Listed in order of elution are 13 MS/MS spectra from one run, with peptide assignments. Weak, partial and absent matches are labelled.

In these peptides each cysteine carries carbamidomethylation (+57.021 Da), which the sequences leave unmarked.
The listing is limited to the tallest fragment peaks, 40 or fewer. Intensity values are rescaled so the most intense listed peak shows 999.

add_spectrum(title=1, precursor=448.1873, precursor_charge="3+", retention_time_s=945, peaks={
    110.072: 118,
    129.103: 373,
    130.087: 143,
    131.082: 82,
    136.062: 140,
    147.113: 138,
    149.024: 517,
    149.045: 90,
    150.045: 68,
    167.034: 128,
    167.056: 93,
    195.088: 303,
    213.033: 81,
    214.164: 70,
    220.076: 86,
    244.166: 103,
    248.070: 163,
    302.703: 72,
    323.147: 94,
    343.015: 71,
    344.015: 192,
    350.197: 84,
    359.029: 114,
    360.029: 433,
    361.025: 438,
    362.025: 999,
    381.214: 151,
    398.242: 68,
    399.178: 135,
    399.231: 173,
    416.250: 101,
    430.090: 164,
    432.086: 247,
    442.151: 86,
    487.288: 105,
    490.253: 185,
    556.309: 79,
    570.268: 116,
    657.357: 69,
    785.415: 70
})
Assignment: SCGHQTSAS[Phospho]SLK
Match probability: 45%
Lower-ranked matches: SCGHQTSASS[Phospho]LK, probability 25%; SCGHQTS[Phospho]ASSLK, probability 10%; SCGHQT[Phospho]SASSLK, probability 10%
Assignments (top candidate): 129.103 is y1-H2O+; 248.070 is b2+; 130.087 is y1-NH3+; 147.113 is y1+; 110.072 is imm(H); 487.288 is y5-H3PO4+; 416.250 is y4-H3PO4+; 220.076 is a2+; 442.151 is b4+

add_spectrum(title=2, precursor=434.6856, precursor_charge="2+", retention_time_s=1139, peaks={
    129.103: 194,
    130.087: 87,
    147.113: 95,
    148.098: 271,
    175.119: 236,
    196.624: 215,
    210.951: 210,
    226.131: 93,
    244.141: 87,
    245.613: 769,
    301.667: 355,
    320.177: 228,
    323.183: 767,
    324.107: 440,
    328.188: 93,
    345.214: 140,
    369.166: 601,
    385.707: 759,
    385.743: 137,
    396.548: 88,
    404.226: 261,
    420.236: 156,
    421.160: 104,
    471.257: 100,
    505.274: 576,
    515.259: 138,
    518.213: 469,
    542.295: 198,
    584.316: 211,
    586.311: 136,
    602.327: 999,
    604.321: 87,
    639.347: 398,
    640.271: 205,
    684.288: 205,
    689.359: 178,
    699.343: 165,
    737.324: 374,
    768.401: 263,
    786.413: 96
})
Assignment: MPAGS[Phospho]PTK
Match probability: 99%
Assignments: 369.166 is y7++; 639.347 is y7-H3PO4+; 737.324 is y7+; 320.177 is y7-H3PO4++; 640.271 is y6+; 542.295 is y6-H3PO4+; 129.103 is y1-H2O+; 345.214 is y3+; 471.257 is y5-H3PO4+; 147.113 is y1+; 328.188 is y3-NH3+; 130.087 is y1-NH3+

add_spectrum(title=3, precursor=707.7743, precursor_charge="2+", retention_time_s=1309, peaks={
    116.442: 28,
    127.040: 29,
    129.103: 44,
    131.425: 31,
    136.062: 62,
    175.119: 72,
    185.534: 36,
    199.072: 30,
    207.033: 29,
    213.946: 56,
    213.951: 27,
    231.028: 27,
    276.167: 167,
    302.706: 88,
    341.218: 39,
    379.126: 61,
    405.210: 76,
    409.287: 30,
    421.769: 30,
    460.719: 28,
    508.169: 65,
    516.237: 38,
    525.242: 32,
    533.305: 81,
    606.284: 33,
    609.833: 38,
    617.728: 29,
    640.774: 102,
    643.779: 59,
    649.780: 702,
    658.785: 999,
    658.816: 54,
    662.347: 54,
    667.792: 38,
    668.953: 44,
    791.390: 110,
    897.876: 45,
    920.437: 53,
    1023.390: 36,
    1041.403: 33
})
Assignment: [Gln->pyro-Glu]-QSS[Phospho]EEEEKETR
Match probability: 85%
Lower-ranked matches: [Gln->pyro-Glu]-QS[Phospho]SEEEEKETR, probability 15%
Assignments (top candidate): 658.785 is p-H3PO4++; 276.167 is y2+; 791.390 is y6+; 533.305 is y4+; 405.210 is y3+; 175.119 is y1+; 662.347 is y5+; 920.437 is y7+; 516.237 is y8-H2O++; 1041.403 is b9-H3PO4+; 525.242 is y8++; 199.072 is b2+; 460.719 is y7++

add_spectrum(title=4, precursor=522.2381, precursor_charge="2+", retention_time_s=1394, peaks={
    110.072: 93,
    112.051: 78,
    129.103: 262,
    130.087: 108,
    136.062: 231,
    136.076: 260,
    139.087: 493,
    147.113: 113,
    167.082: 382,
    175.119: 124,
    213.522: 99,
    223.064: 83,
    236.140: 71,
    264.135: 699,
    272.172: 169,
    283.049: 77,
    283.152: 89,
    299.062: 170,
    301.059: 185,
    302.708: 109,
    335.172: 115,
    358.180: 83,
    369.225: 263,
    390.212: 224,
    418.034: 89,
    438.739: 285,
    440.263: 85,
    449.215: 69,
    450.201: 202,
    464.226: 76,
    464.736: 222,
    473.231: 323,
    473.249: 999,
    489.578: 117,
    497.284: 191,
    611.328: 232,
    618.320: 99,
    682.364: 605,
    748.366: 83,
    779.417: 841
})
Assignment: S[Phospho]PPANGAPPR
Match probability: 99%
Assignments: 473.249 is p-H3PO4++; 779.417 is y8+; 264.135 is b3-H3PO4+; 682.364 is y7+; 167.082 is b2-H3PO4+; 438.739 is y9++; 369.225 is y3+; 611.328 is y6+; 390.212 is y8++; 497.284 is y5+; 272.172 is y2+; 175.119 is y1+; 335.172 is b4-H3PO4+; 440.263 is y4+; 449.215 is b5-H3PO4+

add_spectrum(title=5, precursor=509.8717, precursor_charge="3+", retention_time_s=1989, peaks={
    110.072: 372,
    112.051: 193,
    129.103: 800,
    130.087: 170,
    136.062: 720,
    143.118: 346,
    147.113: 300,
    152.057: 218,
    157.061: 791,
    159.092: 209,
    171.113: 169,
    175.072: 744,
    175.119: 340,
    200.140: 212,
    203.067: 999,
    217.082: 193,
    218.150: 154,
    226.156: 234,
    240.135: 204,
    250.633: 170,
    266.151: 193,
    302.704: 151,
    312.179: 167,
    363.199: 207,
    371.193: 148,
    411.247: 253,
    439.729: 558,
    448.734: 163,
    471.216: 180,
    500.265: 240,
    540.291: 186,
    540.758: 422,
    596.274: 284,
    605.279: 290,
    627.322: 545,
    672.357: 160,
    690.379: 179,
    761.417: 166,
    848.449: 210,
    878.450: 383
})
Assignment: SDESDS[Phospho]SLSEVHR
Match probability: 60%
Lower-ranked matches: SDESDSS[Phospho]LSEVHR, probability 35%
Assignments (top candidate): 203.067 is b2+; 175.072 is a2+; 627.322 is y5+; 110.072 is imm(H); 175.119 is y1+; 411.247 is y3+; 540.291 is y4+; 312.179 is y2+; 448.734 is y8-H3PO4++

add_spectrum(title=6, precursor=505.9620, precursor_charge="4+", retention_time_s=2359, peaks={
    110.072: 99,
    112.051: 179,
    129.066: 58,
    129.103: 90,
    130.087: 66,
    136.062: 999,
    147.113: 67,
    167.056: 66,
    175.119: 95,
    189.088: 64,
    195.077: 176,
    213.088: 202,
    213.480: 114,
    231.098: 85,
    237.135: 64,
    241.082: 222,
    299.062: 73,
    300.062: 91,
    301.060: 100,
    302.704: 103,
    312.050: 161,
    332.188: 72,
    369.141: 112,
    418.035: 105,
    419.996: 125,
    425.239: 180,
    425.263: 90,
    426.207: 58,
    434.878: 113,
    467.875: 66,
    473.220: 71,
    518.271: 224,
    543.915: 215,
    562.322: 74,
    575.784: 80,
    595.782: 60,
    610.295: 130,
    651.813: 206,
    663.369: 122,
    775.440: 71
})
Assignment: EEQTDTS[Phospho]DGESVTHHIR
Match probability: 90%
Assignments: 518.271 is y9++; 241.082 is b2-H2O+; 425.239 is y7++; 610.295 is y11-H3PO4++; 663.369 is y5+; 369.141 is b3-H2O+; 110.072 is imm(H); 175.119 is y1+; 425.263 is y3+; 231.098 is a2+; 575.784 is y10++; 562.322 is y4+; 332.188 is y5++

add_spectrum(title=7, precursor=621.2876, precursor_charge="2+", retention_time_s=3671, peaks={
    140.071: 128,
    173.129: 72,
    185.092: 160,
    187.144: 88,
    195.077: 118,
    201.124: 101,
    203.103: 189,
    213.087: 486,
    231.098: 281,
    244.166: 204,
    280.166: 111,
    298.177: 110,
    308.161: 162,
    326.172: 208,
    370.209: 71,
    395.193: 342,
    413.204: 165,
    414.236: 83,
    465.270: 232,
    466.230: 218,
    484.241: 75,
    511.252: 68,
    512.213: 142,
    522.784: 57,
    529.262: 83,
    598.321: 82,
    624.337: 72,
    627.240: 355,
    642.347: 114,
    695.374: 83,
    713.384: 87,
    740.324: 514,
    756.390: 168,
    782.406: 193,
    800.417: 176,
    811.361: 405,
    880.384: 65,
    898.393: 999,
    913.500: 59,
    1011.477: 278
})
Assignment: ETISAIDTS[Phospho]PK
Match probability: 90%
Lower-ranked matches: ETISAIDT[Phospho]SPK, probability 10%
Assignments (top candidate): 898.393 is y8+; 740.324 is y6+; 213.087 is b2-H2O+; 811.361 is y7+; 627.240 is y5+; 231.098 is b2+; 1011.477 is y9+; 326.172 is b3-H2O+; 244.166 is y2+; 203.103 is a2+; 800.417 is y8-H3PO4+; 413.204 is b4-H2O+; 512.213 is y4+; 642.347 is y6-H3PO4+; 201.124 is internal IS; 713.384 is y7-H3PO4+; 414.236 is y4-H3PO4+; 529.262 is y5-H3PO4+; 484.241 is b5-H2O+; 173.129 is internal IS-CO; 880.384 is y8-H2O+; 913.500 is y9-H3PO4+

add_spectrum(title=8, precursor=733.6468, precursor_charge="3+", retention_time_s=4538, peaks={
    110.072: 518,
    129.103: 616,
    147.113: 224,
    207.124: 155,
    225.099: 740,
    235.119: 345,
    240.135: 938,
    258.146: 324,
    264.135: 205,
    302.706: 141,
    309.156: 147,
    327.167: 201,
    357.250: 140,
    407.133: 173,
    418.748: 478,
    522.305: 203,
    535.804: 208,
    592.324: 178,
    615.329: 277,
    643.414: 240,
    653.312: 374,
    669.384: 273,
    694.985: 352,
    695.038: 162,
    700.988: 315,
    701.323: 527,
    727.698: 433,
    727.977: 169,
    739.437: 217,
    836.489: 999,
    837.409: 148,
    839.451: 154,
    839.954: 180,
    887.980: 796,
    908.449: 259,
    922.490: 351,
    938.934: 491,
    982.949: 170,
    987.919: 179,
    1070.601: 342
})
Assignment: HSPTEDEES[Phospho]AKAEADAYIR
Match probability: 50%
Lower-ranked matches: HSPT[Phospho]EDEESAKAEADAYIR, probability 10%
Assignments (top candidate): 225.099 is b2+; 701.323 is p-H3PO4+++ 13C; 110.072 is imm(H); 938.934 is y17-H3PO4++; 700.988 is p-H3PO4+++; 908.449 is y8+; 522.305 is y4+; 987.919 is y17++; 727.977 is p-NH3+++; 837.409 is y7+

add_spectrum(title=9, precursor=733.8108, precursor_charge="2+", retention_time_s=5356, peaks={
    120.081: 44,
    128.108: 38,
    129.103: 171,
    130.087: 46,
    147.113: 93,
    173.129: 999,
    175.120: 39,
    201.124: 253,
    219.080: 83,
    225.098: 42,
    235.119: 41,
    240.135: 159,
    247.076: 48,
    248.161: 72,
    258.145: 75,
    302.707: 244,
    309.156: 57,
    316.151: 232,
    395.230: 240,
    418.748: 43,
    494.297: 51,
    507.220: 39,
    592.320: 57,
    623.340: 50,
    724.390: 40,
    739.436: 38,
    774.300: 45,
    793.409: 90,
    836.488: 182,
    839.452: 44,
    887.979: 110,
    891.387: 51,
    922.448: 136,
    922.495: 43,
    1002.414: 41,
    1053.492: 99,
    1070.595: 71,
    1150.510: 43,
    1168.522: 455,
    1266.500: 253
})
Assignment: TVDMES[Phospho]TEVFTK
Match probability: 95%
Assignments: 173.129 is a2+; 1168.522 is y10-H3PO4+; 201.124 is b2+; 1266.500 is y10+; 395.230 is y3+; 316.151 is b3+; 129.103 is y1-H2O+; 922.448 is y8-H3PO4+; 1053.492 is y9-H3PO4+; 147.113 is y1+; 793.409 is y7-H3PO4+; 219.080 is internal DM-CO; 248.161 is y2+; 891.387 is y7+; 494.297 is y4+; 623.340 is y5+; 247.076 is internal DM; 130.087 is y1-NH3+; 120.081 is imm(F); 1002.414 is y8-H2O+; 724.390 is y6+

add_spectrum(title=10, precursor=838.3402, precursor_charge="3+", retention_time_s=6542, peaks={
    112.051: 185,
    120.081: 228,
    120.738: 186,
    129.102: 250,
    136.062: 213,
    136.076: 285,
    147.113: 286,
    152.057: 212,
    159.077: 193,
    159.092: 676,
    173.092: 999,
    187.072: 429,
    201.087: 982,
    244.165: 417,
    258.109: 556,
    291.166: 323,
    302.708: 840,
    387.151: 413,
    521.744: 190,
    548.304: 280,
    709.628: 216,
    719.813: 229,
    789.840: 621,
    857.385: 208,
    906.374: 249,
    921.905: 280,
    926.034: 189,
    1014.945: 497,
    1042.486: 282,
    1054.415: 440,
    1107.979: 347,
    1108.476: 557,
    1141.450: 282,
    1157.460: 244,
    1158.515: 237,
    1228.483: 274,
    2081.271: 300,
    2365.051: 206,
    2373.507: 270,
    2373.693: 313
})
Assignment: AEGEWEDQEALDYFS[Phospho]DKESGK
Match probability: 90%
Assignments: 173.092 is a2+; 201.087 is b2+; 159.092 is imm(W); 1108.476 is y19-H3PO4++ 13C; 258.109 is b3+; 1014.945 is y17-H3PO4++; 187.072 is internal EG; 387.151 is b4+; 1107.979 is y19-H3PO4++; 291.166 is y3+; 147.113 is y1+; 136.076 is imm(Y); 1042.486 is y9-H3PO4+; 548.304 is y5+; 921.905 is y16-H3PO4++; 129.102 is y1-H2O+; 906.374 is y15++; 120.081 is imm(F); 857.385 is y15-H3PO4++; 159.077 is internal EG-CO; 521.744 is y9-H3PO4++

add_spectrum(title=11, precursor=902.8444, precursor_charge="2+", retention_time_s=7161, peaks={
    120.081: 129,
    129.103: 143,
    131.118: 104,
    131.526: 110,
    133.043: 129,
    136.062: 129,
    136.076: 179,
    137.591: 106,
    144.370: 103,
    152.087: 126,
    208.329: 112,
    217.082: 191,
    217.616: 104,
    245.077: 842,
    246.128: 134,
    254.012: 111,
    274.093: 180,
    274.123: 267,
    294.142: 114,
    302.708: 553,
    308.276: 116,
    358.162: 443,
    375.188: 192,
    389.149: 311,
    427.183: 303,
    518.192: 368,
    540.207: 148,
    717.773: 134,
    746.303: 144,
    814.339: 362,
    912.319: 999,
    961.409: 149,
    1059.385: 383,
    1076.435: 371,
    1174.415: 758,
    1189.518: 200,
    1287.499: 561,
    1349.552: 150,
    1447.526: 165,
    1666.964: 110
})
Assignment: DELCLDFPCDS[Phospho]PEK
Match probability: 99%
Assignments: 912.319 is y7+; 245.077 is b2+; 1174.415 is y9+; 1287.499 is y10+; 358.162 is b3+; 1059.385 is y8+; 1076.435 is y9-H3PO4+; 518.192 is b4+; 814.339 is y7-H3PO4+; 389.149 is internal CLD; 274.123 is internal LC; 1189.518 is y10-H3PO4+; 217.082 is a2+; 1447.526 is y11+; 1349.552 is y11-H3PO4+; 961.409 is y8-H3PO4+; 540.207 is y4+; 746.303 is b6+; 129.103 is y1-H2O+; 246.128 is internal LC-CO; 120.081 is imm(F); 133.043 is imm(C(cam))

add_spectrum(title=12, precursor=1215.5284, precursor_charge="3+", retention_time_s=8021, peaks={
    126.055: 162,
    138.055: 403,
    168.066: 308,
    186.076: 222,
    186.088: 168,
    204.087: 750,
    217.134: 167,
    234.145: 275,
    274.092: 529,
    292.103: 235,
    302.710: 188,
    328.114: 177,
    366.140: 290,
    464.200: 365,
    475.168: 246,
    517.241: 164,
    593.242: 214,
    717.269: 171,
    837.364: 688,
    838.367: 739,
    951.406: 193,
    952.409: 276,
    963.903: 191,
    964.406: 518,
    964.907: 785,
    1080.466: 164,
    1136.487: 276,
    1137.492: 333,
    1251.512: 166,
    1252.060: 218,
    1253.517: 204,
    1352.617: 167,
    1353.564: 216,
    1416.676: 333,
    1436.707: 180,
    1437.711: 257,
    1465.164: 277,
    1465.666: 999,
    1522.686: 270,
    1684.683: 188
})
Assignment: DTEEQNPETVNWEDRPST[Phospho]PTILGYEVMEER
Match probability: 35%
Lower-ranked matches: DTEEQNPETVNWEDRPS[Phospho]TPTILGYEVMEER, probability 15%; DTEEQNPET[Phospho]VNWEDRPSTPTILGYEVMEER, probability 5%
Assignments (top candidate): 1437.711 is y12+ 13C; 475.168 is b4+; 1436.707 is y12+; 328.114 is b3-H2O+; 717.269 is b6+; 1251.512 is b21-H2O++

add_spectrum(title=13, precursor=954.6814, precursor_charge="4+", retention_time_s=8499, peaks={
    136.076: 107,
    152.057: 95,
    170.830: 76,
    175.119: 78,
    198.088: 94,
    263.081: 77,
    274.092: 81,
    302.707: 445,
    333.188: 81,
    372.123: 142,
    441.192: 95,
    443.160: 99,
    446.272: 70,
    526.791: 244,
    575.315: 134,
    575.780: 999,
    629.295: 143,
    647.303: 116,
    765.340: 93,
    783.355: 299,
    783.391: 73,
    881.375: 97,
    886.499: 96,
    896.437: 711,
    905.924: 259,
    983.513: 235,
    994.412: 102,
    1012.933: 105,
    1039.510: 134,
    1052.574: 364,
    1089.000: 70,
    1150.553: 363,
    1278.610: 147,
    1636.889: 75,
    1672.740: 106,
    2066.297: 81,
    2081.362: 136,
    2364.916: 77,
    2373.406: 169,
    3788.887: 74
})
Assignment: EGS[Phospho]LGDELLPLGYSEPEQQEGASAGAPS[Phospho]PTLELASR
Match probability: 90%
Assignments: 575.780 is y10++; 896.437 is b9-H3PO4+; 1052.574 is y10-H3PO4+; 1150.553 is y10+; 783.355 is b8-H3PO4+; 526.791 is y10-H3PO4++; 1278.610 is y12+; 575.315 is y5+; 1039.510 is y21-H3PO4++; 647.303 is internal PLGYSE; 136.076 is imm(Y); 994.412 is b9+; 886.499 is y8+; 333.188 is y3+; 175.119 is y1+; 446.272 is y4+

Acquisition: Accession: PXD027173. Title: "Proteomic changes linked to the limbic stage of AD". In terms of species, the sample is from Homo sapiens. Recorded for this sample: material: brain tissue, hippocampal formation; clinical group: Alzheimer's disease (Braak stage III-IV); extract: Fe(III)-IMAC phosphopeptide enrichment. Enzymatic digestion was performed using trypsin. The mass spectrometer used was Q Exactive HF, with HCD as the fragmentation method.